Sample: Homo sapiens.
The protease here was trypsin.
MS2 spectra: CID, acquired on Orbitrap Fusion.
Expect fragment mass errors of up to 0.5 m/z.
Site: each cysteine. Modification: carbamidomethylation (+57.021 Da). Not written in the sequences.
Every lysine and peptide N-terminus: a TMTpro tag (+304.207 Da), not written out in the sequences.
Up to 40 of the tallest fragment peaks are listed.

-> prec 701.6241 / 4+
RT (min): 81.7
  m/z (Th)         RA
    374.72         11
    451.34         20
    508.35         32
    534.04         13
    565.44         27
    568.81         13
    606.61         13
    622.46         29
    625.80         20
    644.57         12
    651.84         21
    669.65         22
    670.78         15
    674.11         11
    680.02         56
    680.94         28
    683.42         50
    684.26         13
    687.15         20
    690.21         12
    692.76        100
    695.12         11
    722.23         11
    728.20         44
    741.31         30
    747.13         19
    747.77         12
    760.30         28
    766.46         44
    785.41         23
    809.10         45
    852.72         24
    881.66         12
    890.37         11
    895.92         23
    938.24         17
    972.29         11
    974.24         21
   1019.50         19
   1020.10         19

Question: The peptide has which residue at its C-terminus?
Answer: Lysine (K)

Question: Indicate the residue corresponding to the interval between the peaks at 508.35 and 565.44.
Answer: The distance between the peaks is 57.09, which fits the residue mass of glycine (G), 57.02.

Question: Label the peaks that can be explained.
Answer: 451.34 = y1 +K; 508.35 = y2 +G; 565.44 = y3 +G; 622.46 = y4 +G; 766.46 = y6 +GS; 651.84 = b8(2+); 809.10 = b12(2+); 852.72 = b13(2+) +S; 938.24 = b16(2+) +GGG; 1019.50 = b17(2+) +Y

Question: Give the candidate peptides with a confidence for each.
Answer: YGSGGGSKGGSISGGGYGSGGGK (confidence 99%)